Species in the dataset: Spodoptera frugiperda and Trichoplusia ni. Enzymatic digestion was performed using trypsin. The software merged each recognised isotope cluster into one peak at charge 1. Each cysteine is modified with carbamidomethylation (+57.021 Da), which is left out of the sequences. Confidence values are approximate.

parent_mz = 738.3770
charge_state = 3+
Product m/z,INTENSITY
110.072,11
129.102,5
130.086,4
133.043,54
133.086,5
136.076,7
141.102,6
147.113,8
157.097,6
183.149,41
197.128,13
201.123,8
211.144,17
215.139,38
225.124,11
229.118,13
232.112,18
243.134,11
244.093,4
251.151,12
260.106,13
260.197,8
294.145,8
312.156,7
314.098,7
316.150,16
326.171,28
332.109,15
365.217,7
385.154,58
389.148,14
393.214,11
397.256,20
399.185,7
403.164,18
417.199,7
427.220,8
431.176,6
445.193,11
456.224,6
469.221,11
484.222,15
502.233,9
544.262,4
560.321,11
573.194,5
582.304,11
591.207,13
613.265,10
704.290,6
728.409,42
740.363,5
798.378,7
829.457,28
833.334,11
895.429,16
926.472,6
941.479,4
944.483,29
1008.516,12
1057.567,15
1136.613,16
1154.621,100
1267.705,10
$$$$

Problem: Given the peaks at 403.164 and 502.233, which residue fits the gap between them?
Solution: The observed gap, 99.069, agrees with the residue mass of valine (V), 99.068.

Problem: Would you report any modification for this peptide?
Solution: Nope.

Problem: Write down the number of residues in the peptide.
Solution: 19 amino acid residues.

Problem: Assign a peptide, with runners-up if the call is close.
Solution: ELCVESDILPLDTPAYHLK, 99%

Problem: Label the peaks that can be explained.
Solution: {"immonium H": 110.072, "y1-H2O": 129.102, "y1-NH3": 130.086, "immonium C(cam)": 133.043, "immonium Y": 136.076, "y1": 147.113, "int LP-CO": 183.149, "int VE-CO": 201.123, "int LP": 211.144, "a2": 215.139, "b2-H2O": 225.124, "int VE": 229.118, "int CV-CO": 232.112, "b2": 243.134, "int HL": 251.151, "int CV": 260.106, "y2": 260.197, "int ESD-H2O": 314.098, "int VES": 316.150, "int PLD": 326.171, "int ESD": 332.109, "b3-H2O": 385.154, "int CVE": 389.148, "y3": 397.256, "b3": 403.164, "int PLDT": 427.220, "int VESD": 431.176, "int ESDI": 445.193, "int PAYH": 469.221, "b4-H2O": 484.222, "b4": 502.233, "y4": 560.321, "int PAYHL": 582.304, "b5-H2O": 613.265, "y6": 728.409, "y7": 829.457, "b7": 833.334, "y8-H2O": 926.472, "y8": 944.483, "y9": 1057.567, "y10-H2O": 1136.613, "y10": 1154.621, "y11": 1267.705}

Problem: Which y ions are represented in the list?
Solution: y1, y2, y3, y4, y6, y7, y8, y9, y10 and y11.